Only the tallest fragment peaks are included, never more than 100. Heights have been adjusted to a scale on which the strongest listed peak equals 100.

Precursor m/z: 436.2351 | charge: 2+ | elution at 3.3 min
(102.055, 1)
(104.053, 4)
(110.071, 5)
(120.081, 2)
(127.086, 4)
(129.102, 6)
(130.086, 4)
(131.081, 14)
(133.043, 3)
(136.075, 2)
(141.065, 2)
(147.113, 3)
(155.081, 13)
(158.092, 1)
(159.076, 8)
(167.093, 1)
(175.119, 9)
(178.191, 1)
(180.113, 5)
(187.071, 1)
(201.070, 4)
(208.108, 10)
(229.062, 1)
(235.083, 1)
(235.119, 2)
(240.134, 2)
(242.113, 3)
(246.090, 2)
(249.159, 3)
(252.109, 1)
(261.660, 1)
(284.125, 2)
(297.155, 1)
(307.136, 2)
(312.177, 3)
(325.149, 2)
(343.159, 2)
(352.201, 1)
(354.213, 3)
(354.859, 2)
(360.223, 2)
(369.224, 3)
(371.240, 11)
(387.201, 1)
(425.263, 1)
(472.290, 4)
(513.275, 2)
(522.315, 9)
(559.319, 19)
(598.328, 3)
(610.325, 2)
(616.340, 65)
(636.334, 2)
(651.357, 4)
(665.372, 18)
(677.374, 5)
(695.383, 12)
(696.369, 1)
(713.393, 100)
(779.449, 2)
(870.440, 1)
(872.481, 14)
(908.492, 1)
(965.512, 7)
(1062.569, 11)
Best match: SAPGSTPVR - 99%
Modifications: none
Matched intensity: 62%
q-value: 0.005
Neutral mass: 870.456 Da
Stretches of unproven order: S1-A2, P7-V8
Marked peaks:
713.393 y(7)
616.340 y(6)
559.319 y(5)
131.081 a(2)
155.081 internal-PG
695.383 y(7)-H2O
371.240 y(3)
175.119 y(1)
159.076 b(2)
472.290 y(4)
127.086 internal-PG-CO
242.113 internal-PGS
598.328 y(6)-H2O
354.213 y(3)-NH3
141.065 b(2)-H2O
343.159 internal-PGST
696.369 y(7)-NH3
158.092 y(1)-NH3
Probably mixed in: MNPGEKEPIHR/3 at m/z 436.56, with b(2) 246.090, y(2) 312.177, y(3) 425.263, y(4) 522.315, y(5) 651.357, y(6) 779.449, y(7) 908.492, y(8) 965.512, y(9) 1062.569

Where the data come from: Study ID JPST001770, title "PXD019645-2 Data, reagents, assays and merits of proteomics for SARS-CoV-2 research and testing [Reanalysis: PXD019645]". Protein cleavage by trypsin. Instrument: Orbitrap Fusion Lumos.